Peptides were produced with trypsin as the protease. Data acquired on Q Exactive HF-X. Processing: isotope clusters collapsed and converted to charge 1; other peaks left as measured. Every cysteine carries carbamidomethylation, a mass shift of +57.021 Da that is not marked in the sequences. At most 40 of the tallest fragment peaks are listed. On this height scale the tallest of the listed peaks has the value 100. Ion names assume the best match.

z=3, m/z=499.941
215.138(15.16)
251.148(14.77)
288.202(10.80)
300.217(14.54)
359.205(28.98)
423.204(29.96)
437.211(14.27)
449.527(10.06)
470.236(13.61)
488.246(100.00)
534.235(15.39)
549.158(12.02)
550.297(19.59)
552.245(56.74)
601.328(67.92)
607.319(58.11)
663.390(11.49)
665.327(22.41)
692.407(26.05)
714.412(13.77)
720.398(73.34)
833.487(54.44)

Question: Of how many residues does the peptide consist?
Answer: It contains 13 residues.

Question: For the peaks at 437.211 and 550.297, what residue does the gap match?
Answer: Taking the difference yields 113.086, in agreement with leucine or isoleucine (L/I), residue mass 113.084.

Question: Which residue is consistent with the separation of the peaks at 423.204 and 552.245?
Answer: The residue matching the gap of 129.041 is glutamate (E), residue mass 129.043.

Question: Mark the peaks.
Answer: 423.204 is y(3) | 552.245 is y(4) | 665.327 is y(5) | 437.211 is b(4) | 550.297 is b(5) | 607.319 is b(6) | 720.398 is b(7) | 833.487 is b(8) | 359.205 is y(3)-CH4SO | 488.246 is y(4)-CH4SO | 534.235 is y(4)-H2O | 601.328 is y(5)-CH4SO | 714.412 is y(6)-CH4SO | 692.407 is a(7) | 251.148 is int LH

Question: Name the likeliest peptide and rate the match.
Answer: GELHLGILIETM[Oxidation]R
How sure: 0.99
Alternative assignments: nothing close

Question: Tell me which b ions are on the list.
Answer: b4, b5, b6, b7 and b8.